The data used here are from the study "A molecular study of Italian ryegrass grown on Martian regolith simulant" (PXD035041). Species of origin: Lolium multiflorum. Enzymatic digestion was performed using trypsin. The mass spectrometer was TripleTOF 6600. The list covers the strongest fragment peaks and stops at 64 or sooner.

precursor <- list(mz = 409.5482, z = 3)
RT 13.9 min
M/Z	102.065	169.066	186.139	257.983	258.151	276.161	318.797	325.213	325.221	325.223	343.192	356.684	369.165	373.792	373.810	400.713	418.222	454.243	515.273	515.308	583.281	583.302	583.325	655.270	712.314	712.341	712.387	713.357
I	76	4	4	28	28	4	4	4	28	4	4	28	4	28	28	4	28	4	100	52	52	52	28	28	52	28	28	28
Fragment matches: 276.16 [y2], 418.22 [y4], 515.27 [y5], 258.15 [y5++], 325.22 [b3], 583.30 [b5], 712.34 [b6], 356.68 [b6++]
Peptide: KPVEEEPAAEK (prob. 0.98)
Molecular formula: C53H87N13O20
Calculated monoisotopic mass: 1225.6190 Da
Precursor error: +3.0 ppm
Matched intensity: 36%
Bond coverage: 5 of 10
Neutral mass: 1225.623 Da
Stretches of unproven order: K1-V3, E10-K11